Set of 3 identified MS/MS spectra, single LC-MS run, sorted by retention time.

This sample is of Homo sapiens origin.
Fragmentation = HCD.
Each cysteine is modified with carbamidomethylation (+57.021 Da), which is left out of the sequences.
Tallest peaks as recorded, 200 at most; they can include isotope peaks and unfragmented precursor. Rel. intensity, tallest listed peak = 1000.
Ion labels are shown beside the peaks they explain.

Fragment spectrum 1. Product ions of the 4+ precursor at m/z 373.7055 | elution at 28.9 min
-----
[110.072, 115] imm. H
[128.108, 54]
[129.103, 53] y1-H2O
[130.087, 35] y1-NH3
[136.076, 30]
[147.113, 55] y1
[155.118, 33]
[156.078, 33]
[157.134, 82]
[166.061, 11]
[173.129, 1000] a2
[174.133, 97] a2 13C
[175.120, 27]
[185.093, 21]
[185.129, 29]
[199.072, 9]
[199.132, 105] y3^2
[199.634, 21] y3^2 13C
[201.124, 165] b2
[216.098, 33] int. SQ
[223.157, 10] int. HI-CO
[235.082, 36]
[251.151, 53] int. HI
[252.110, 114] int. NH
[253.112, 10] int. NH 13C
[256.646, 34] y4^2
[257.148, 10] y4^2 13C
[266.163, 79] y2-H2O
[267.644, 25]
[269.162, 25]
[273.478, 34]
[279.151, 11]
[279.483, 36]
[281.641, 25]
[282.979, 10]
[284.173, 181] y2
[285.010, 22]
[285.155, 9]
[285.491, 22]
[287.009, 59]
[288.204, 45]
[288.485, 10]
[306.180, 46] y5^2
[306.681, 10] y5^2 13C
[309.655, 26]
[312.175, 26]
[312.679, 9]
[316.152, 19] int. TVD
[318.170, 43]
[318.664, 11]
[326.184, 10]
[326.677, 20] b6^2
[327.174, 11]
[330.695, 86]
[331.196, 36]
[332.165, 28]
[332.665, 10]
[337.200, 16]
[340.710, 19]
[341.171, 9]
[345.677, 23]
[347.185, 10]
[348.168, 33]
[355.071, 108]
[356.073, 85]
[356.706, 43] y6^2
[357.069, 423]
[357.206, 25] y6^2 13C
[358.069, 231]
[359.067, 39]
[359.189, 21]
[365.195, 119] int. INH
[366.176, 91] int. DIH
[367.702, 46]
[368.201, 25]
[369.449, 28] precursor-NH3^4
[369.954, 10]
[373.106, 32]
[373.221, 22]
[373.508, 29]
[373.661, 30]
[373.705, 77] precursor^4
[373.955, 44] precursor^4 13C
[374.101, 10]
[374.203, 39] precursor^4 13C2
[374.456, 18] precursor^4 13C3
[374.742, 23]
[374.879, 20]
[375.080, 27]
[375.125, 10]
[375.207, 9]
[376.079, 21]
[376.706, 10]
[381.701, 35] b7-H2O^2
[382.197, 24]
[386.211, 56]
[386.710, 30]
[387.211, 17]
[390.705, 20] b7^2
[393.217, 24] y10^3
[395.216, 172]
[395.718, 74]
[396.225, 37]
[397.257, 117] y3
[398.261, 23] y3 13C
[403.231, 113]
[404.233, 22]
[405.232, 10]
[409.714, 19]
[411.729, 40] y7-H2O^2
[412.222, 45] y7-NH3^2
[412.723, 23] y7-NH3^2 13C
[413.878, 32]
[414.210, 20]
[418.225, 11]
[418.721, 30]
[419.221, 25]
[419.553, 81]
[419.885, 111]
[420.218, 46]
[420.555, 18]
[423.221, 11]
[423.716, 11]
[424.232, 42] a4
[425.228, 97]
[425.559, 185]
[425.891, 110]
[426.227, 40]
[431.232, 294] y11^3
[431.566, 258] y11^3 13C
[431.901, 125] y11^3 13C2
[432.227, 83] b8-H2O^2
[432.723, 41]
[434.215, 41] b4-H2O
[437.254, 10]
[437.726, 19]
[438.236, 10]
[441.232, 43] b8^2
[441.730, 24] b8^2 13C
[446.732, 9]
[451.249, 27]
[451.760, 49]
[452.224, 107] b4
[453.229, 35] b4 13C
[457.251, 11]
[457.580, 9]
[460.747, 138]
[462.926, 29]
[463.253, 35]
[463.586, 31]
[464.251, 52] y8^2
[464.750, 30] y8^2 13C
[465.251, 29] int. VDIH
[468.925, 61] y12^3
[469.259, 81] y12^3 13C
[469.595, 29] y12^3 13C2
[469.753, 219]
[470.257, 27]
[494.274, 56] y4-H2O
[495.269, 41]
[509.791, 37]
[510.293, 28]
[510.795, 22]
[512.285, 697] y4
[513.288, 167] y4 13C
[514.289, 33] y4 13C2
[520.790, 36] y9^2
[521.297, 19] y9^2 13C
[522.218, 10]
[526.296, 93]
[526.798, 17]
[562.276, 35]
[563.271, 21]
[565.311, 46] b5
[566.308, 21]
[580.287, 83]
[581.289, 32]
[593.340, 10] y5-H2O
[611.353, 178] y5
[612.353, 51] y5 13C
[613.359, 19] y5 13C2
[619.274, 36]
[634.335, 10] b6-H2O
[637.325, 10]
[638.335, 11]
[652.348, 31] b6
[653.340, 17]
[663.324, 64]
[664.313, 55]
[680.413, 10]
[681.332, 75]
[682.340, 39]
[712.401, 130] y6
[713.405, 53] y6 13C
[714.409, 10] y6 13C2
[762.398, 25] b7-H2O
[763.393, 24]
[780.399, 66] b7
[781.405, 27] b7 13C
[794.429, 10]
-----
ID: SINHISQTVDIHK (0.99)

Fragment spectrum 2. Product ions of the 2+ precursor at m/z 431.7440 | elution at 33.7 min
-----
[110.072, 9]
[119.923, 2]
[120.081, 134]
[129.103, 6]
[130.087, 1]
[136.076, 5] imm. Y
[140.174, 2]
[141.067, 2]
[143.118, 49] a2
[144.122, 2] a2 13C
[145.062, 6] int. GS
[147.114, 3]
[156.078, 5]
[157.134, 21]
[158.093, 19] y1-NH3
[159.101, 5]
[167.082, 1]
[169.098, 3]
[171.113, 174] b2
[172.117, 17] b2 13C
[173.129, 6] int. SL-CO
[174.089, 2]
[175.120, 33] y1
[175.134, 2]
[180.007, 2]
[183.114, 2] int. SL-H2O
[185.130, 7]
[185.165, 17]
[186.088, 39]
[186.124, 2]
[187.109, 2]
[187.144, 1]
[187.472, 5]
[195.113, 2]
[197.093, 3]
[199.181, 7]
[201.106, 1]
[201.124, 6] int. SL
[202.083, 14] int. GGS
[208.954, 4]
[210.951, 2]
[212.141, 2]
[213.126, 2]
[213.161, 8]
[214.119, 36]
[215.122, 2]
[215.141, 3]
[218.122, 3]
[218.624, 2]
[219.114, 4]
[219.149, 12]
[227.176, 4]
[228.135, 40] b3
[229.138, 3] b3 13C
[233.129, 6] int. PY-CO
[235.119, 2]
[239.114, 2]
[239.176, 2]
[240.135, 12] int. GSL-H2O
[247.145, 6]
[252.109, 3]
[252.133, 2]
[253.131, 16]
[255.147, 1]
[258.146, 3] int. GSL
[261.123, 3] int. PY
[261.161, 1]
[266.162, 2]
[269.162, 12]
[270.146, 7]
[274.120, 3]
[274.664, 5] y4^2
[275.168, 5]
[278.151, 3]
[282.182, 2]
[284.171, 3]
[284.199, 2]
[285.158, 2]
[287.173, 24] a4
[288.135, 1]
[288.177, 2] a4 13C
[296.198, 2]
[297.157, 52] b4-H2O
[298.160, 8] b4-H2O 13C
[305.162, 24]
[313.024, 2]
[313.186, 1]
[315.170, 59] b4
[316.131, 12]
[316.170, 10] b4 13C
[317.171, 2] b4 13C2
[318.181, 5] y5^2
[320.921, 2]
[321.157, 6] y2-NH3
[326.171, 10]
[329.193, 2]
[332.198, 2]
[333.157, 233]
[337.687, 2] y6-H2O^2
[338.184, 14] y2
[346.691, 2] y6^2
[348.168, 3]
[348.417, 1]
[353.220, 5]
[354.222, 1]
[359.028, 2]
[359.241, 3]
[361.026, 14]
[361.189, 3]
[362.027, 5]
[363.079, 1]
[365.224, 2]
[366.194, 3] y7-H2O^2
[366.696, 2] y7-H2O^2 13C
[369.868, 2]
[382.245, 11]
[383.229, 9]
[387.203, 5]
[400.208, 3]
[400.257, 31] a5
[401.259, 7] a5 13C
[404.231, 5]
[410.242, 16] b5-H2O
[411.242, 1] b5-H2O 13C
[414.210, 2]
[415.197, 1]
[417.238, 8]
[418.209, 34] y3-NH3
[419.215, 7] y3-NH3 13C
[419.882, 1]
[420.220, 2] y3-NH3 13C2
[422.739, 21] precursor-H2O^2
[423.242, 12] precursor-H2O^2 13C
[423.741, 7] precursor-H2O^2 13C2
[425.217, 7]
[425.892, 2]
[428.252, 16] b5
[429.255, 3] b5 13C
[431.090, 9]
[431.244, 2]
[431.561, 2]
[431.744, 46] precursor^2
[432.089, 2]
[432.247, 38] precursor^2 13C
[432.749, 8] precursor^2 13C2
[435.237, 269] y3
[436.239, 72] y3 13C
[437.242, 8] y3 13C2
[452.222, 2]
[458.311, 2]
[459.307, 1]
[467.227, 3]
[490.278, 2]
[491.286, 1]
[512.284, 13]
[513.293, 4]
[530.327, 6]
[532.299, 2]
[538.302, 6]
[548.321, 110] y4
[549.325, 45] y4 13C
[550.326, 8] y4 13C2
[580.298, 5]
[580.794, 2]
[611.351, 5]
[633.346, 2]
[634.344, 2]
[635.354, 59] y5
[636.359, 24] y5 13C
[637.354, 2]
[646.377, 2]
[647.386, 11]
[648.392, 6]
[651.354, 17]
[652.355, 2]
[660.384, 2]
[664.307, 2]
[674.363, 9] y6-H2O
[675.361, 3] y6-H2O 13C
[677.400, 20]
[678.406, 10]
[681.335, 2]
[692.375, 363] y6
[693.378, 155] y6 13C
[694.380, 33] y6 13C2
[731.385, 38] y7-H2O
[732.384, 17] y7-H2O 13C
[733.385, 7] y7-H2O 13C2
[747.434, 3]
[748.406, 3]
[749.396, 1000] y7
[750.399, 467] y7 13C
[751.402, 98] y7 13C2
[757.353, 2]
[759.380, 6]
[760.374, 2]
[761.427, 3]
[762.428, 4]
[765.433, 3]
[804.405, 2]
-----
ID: IGGSLPYR (0.99)

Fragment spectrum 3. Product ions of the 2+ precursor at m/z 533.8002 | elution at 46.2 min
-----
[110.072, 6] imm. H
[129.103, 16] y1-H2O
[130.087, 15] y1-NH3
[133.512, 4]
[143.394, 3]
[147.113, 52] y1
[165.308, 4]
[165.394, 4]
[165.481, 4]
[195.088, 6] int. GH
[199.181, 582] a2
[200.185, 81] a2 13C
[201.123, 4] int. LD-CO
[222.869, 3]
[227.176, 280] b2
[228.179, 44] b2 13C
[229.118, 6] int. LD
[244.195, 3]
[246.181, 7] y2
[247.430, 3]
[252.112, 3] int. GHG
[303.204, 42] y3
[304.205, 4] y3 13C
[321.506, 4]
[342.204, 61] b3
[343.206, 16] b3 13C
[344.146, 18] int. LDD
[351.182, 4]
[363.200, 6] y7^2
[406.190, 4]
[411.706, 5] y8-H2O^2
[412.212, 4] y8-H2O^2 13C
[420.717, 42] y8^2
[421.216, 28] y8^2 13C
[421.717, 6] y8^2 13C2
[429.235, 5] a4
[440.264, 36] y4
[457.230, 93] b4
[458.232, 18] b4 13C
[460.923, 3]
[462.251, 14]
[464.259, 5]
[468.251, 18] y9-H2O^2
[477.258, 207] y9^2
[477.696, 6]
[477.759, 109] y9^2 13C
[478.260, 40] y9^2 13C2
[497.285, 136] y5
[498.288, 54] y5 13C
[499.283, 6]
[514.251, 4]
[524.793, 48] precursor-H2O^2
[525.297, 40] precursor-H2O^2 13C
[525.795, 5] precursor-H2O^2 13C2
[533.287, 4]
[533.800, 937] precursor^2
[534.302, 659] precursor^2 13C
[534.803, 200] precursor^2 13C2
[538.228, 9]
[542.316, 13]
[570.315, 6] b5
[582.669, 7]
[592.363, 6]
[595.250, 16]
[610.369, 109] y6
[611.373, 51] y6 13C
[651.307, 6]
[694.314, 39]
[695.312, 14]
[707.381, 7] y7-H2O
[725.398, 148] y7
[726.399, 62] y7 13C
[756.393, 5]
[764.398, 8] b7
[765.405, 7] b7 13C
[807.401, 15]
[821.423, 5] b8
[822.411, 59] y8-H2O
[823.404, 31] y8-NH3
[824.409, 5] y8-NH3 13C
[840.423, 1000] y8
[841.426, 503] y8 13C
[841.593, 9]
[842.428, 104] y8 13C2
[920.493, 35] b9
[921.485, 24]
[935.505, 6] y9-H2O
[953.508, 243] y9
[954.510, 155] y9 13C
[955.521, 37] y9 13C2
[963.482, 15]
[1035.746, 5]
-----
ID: ILDDIGHGVK (0.99)